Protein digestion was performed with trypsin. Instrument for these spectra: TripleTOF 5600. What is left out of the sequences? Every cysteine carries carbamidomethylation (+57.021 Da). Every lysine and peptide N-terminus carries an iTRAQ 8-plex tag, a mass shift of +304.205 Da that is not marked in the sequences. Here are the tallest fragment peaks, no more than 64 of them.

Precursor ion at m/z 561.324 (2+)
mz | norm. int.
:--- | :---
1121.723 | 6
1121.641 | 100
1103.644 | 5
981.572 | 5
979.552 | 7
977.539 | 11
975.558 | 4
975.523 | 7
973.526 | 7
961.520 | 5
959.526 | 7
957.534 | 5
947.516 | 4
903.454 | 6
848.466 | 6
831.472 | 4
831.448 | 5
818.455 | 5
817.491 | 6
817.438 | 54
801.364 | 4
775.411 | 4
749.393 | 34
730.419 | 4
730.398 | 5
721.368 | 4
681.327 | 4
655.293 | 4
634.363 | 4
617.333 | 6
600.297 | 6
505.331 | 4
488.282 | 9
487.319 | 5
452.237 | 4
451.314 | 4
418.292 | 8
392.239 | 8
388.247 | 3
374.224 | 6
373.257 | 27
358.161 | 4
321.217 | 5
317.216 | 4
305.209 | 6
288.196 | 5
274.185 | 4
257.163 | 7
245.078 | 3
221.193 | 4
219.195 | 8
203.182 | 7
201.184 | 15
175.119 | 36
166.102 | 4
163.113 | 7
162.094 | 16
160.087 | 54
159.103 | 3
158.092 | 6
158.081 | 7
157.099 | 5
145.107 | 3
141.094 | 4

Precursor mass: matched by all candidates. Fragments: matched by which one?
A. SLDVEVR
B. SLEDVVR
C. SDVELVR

B, namely SLEDVVR.

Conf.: firm
Fragment ions:
y1	175.119
y2	274.185
y3	373.257
y4	488.282
y5	617.333
y6	730.419
b1	392.239
b2	505.331
b3	634.363
b4	749.393
b5	848.466
y1-NH3	158.092
y2-NH3	257.163
y5-NH3	600.297
b2-H2O	487.319
p	1121.641
internal LED	358.161